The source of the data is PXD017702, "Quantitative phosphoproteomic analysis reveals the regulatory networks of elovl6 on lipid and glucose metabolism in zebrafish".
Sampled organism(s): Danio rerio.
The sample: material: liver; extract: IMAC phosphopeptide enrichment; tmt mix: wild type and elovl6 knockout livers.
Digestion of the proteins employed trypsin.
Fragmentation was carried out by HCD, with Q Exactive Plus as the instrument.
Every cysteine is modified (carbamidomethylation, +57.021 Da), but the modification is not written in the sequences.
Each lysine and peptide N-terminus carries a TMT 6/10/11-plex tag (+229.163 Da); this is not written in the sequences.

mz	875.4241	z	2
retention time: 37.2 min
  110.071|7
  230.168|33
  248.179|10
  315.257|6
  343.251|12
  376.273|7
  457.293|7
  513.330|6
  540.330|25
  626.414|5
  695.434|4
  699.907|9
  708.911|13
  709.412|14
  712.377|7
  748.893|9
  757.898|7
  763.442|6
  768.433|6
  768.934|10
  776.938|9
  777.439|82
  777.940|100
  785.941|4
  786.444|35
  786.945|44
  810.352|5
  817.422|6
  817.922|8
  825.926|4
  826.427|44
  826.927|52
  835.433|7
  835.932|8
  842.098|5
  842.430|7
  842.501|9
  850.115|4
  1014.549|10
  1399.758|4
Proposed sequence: LNT[+79.9663]GDFS[+79.9663]LKH
Reliability: 99%
Modifications: phosphorylation on T3 and phosphorylation on S7; Chemical formula: C66[13C]8H120N16[15N]2O26P2; Theoretical neutral mass: 1748.8305 Da; Bond coverage: 5 of 9; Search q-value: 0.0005; Protein: AKT1 substrate 1 (proline-rich) (akt1s1, E7EY34); Position in protein: 345-354; Species: Danio rerio; Measured neutral mass: 1748.834 Da; Residues whose order the peaks leave open: T3-D5, F6-S7, K9-H10
Peak annotations: 110.07 [H immonium] | 230.17 [tag ion] | 315.26 [a1] | 343.25 [b1] | 457.29 [b2] | 513.33 [y2] | 540.33 [b3-H3PO4] | 626.41 [y3] | 695.43 [y4-H3PO4] | 712.38 [b5-H3PO4] | 748.89 [b9-H3PO4 2+] | 810.35 [b5] | 826.43 [precursor-H3PO4 2+] | 826.93 [precursor-H3PO4 2+ isotope] | 842.50 [y5-H3PO4] | 1014.55 [y7-H3PO4]